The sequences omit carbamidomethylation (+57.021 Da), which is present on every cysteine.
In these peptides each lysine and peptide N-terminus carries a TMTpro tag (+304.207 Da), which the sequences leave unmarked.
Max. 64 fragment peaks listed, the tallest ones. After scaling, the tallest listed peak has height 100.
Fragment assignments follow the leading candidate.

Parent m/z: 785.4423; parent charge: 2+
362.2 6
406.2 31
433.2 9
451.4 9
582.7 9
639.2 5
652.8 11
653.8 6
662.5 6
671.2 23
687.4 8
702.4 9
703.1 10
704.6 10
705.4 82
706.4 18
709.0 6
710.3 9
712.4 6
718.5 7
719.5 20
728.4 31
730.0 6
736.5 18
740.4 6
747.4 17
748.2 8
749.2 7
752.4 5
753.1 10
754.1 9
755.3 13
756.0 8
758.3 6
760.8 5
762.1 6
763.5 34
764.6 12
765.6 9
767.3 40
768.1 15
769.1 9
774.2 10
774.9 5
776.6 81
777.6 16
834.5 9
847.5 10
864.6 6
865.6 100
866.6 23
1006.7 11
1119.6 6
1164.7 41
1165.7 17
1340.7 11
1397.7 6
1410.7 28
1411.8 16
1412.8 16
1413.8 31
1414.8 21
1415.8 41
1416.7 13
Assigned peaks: 451.4 y_1 +K, 736.5 y_3 +RE, 865.6 y_4 +E, 1164.7 y_7 +PSD, 406.2 b_1 +T, 705.4 b_4 +PSD, 834.5 b_5 +E, 1119.6 b_7 +RE, 718.5 y_3-H2O, 719.5 y_3-NH3, 847.5 y_4-H2O, 687.4 b_4-H2O, 433.2 y_4++ or y_1-H2O, 776.6 precursor-H2O++, 706.4 b_4 iso1, 866.6 y_4 iso1, 1165.7 y_7 iso1
Suggested sequence: TPSDEREK
How sure: probable, 90%
Modified residues: only the fixed ones | Formula: C54[13C]14H114N14[15N]4O23 | Error: +2.9 ppm | Matched intensity: 45% | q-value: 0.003 | Protein's organism: Homo sapiens | Observed mass: 1568.870 Da

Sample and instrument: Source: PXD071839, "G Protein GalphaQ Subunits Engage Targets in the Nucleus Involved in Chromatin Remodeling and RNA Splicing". The sample was taken from Homo sapiens. The sample: strain: HEK293A; material: cells; extract: streptavidin pulldown of biotinylated proteins; multiplexed conditions: Galphaq(Q209L)-TurboID, Galphaq(wild type)-TurboID, TurboID-CaaX control. The enzyme used for digestion was trypsin. Spectra were recorded on Orbitrap Fusion using CID fragmentation. Expect fragment mass errors of up to 0.5 m/z.